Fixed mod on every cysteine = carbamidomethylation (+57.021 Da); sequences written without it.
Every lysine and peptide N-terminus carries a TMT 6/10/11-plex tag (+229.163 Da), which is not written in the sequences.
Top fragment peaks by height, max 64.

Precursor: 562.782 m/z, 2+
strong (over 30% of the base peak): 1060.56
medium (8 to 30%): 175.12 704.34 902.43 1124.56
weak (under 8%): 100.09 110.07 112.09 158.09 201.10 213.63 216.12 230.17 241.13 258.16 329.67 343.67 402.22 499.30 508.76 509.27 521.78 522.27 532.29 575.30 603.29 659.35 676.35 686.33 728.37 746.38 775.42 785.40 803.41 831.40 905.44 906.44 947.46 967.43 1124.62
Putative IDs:
* GDSNTVM[Oxidation]R [0.99]
Monoisotopic mass: 1123.5495 Da | Bond coverage: 5 of 7 | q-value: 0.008 | From protein: Desmoplakin (DSP, P15924) | Location: 918-925 | Organism: Homo sapiens | Residues whose order the peaks leave open: G1-D2, S3-N4
Fragment matches: 112.09 (imm R-NH3), 158.09 (y1-NH3), 175.12 (y1), 230.17 (cleaved tag), 258.16 (y2-CH4SO), 402.22 (b2), 522.27 (y4), 575.30 (a4), 603.29 (b4), 659.35 (y6-CH4SO), 676.35 (a5), 686.33 (b5-H2O), 704.34 (b5), 775.42 (a6), 785.40 (b6-H2O), 803.41 (b6), 1124.56 (precursor)

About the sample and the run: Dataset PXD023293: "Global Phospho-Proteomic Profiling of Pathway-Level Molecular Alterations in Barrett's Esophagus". Organism of origin: Homo sapiens. The sample: material: esophageal biopsy; multiplexed: Barrett's esophagus, paired adjacent normal and non-Barrett's control biopsies. The proteins underwent trypsin digestion. Which instrument? Q Exactive HF-X. Fragments with a clear isotope pattern were recalculated as singly charged ions.